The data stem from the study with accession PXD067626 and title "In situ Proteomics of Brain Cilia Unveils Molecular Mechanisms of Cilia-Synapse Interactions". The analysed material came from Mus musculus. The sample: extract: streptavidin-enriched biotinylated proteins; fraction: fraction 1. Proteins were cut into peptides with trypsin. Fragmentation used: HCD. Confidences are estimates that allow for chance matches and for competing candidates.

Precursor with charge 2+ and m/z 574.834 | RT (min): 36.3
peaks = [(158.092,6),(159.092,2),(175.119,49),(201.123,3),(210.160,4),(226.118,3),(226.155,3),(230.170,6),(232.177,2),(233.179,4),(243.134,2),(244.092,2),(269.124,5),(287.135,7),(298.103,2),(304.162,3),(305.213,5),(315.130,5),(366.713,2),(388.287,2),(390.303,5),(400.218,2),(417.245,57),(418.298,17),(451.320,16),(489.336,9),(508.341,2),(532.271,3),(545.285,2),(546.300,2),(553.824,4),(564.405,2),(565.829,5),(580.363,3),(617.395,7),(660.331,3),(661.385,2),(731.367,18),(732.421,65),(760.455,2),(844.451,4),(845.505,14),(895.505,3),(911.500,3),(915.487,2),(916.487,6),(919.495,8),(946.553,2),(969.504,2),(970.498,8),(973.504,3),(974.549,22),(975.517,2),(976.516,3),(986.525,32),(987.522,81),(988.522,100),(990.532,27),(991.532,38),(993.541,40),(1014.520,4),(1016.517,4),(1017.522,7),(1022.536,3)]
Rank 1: [TMTpro]-IAQDIER
Estimated confidence: almost certain, 99%
Chemical formula: C43[13C]7H86N12[15N]2O16 | Intensity explained: 40% | Measured neutral mass: 1147.653 Da | Residues whose order the peaks leave open: none
Matched peaks:
y1-NH3 158.09
y1 175.12
y2-NH3 287.14
y2 304.16
tag ion 305.21
int. AQD 315.13
a1 390.30
y3-NH3 400.22
y3 417.25
b1 418.30
b2 489.34
y4 532.27
precursor-H2O++ 565.83
b3 617.40
y5 660.33
y6 731.37
b4 732.42
b5 845.51
a6 946.55
b6 974.55